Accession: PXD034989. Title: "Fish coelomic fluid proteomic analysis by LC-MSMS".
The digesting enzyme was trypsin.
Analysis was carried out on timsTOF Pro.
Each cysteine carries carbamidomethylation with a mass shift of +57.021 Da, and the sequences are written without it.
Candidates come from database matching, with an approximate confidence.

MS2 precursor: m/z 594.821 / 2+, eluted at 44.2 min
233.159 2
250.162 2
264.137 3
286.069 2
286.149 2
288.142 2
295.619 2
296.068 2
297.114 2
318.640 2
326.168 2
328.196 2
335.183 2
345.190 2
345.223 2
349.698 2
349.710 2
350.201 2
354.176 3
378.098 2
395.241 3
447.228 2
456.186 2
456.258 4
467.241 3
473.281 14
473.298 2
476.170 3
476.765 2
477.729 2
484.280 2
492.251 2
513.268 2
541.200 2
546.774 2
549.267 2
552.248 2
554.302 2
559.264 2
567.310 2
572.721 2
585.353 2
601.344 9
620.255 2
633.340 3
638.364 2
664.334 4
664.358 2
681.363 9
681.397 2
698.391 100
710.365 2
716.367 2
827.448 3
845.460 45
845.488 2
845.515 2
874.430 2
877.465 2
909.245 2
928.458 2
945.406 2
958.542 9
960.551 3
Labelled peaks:
m/z 326.168: b3-H2O
m/z 328.196: y3-NH3
m/z 345.223: y3
m/z 349.698: y6++
m/z 354.176: internal PQQ
m/z 456.258: y4-NH3
m/z 473.281: y4
m/z 601.344: y5
m/z 681.363: y6-NH3
m/z 698.391: y6
m/z 845.460: y7
m/z 958.542: y8
Likeliest peptide: ETIFPQQGIR
Match confidence: 99%
Modifications: none; Formula: C53H85N15O16; Theoretical neutral mass: 1187.6299 Da; Intensity explained: 65%; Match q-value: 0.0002; Measured neutral mass: 1187.627 Da; Order taken from the database: E1-T2, G8-R10